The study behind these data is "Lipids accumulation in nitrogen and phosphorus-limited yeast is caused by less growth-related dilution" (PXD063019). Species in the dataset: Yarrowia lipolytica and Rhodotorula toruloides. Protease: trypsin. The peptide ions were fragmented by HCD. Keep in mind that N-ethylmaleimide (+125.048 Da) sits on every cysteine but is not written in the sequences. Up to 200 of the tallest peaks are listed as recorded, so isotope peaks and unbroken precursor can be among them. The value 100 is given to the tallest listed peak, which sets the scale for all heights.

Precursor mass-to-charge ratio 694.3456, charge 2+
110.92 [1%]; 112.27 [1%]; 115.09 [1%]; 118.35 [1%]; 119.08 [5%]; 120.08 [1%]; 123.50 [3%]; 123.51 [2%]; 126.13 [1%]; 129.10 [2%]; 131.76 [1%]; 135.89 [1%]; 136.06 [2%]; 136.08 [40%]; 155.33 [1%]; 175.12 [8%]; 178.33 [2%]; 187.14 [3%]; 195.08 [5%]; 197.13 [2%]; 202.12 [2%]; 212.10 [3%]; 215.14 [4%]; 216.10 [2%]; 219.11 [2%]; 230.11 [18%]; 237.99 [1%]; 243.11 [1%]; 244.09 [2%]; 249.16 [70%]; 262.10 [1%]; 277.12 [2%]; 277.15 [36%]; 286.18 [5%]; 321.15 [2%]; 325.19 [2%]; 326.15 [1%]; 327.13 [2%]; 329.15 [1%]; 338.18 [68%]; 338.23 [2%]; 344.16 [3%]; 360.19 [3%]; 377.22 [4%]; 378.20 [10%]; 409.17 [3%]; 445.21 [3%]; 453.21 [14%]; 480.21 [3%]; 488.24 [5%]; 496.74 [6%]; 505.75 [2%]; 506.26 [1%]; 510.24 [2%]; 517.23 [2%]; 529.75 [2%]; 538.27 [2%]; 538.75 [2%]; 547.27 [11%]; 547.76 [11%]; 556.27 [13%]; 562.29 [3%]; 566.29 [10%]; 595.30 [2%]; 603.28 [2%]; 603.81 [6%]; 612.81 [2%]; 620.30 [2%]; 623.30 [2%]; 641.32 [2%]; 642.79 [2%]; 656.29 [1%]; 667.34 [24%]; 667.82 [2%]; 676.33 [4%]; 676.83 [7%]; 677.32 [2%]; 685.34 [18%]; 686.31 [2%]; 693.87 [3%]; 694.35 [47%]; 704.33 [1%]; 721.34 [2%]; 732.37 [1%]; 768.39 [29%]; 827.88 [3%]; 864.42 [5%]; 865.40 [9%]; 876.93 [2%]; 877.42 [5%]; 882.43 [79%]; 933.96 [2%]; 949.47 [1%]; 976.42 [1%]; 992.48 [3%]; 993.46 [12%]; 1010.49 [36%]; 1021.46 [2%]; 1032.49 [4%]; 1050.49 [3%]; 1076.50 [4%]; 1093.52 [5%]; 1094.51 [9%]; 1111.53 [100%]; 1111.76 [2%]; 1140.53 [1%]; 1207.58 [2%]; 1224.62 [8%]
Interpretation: YLTQNTTLDYR
ID confidence: firm
Alternatives: none
Mods: none; Calculated mass: 1386.6779 Da; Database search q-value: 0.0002; Observed mass: 1386.677 Da; Order taken from the database: none
Annotated peaks: 175.12 y1, 338.18 y2, 453.21 y3, 566.29 y4, 667.34 y5, 768.39 y6, 882.43 y7, 1010.49 y8, 505.75 y8++, 1111.53 y9, 556.27 y9++, 1224.62 y10, 612.81 y10++, 277.15 b2, 378.20 b3, 506.26 b4, 620.30 b5, 321.15 y2-NH3, 864.42 y7-H2O, 865.40 y7-NH3, 992.48 y8-H2O, 993.46 y8-NH3, 496.74 y8-H2O++, 1093.52 y9-H2O, 1094.51 y9-NH3, 547.27 y9-H2O++, 547.76 y9-NH3++, 1207.58 y10-NH3, 603.81 y10-H2O++, 360.19 b3-H2O, 488.24 b4-H2O, 603.28 b5-NH3, 704.33 b6-NH3, 1032.49 b9-H2O, 249.16 a2, 685.34 precursor-H2O++, 187.14 int. LT-CO, 197.13 int. LT-H2O, 202.12 int. TQ-CO, 212.10 int. TQ-H2O, 215.14 int. LT, 216.10 int. NT, 230.11 int. TQ, 243.11 int. QN, 326.15 int. TQN-H2O, 344.16 int. TQN, 445.21 int. TQNT, 136.08 Y immonium